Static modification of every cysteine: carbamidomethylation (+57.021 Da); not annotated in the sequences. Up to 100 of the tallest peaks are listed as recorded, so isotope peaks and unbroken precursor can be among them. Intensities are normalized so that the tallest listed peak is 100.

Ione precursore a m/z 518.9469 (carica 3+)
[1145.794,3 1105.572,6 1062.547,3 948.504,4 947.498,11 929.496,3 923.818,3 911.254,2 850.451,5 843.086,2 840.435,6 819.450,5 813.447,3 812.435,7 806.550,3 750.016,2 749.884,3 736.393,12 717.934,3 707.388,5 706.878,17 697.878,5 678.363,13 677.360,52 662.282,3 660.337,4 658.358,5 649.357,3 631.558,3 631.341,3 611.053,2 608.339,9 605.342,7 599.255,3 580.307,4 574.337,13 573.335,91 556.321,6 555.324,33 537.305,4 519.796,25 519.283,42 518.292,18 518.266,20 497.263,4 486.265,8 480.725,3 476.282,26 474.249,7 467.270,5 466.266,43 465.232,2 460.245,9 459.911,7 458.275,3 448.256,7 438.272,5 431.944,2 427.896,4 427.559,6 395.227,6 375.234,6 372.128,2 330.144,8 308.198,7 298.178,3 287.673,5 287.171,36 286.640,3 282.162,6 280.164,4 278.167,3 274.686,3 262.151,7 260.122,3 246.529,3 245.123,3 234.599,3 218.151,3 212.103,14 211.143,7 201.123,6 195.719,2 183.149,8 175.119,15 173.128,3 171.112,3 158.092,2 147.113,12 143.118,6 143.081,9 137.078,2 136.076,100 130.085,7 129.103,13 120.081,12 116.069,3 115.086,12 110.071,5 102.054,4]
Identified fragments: Y immonium 136.076; y5+ 573.335; internal PPLSA 466.266; y5++ 287.171; y5-H2O+ 555.324; y4+ 476.282; y13++ 706.878; y1+ 175.119; internal PN 212.103; y5+ isotope 574.337; a2+ 115.086; y6+ 736.393; y8+ 947.498; b2+ 143.081; b7+ 608.339; internal PL-CO 183.149; internal PPL 308.198; y8++ 474.249; internal PL 211.143; y2+ 262.151; y3+ 375.234; internal PPLS 395.227; internal LS 201.123; y10+ 1105.572; internal PPLSA isotope 467.270; y12++ 658.358; b9+ 819.450; y13-H2O++ 697.878; y5++ isotope 287.673; y7+ 850.451; y8+ isotope 948.504; b6+ 537.305; internal PLSAPN 580.307; internal PLS-H2O 280.164; internal PLS 298.178; y4-H2O+ 458.275; y12-H2O++ 649.357; y8-H2O+ 929.496; y5-H2O++ 278.167; y2-NH3+ 245.123; internal LS-CO 173.128; Y immonium isotope 137.078; y1-NH3+ 158.092
Candidates, best first: {"AAPPLSAPNYPTISR": "99%"}
Modified residues: none
Formula: C70H111N19O21
Calculated mass: 1553.8202 Da
Precursor error: -0.8 ppm
Explained intensity: 59%
Source protein: Fibulin-5 (FBLN5, Q9UBX5)
Location: 95-109
Organism: Homo sapiens

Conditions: Sample species: Homo sapiens. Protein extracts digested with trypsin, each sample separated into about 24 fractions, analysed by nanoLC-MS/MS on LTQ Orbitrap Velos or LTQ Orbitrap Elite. Fragmentation was carried out by HCD.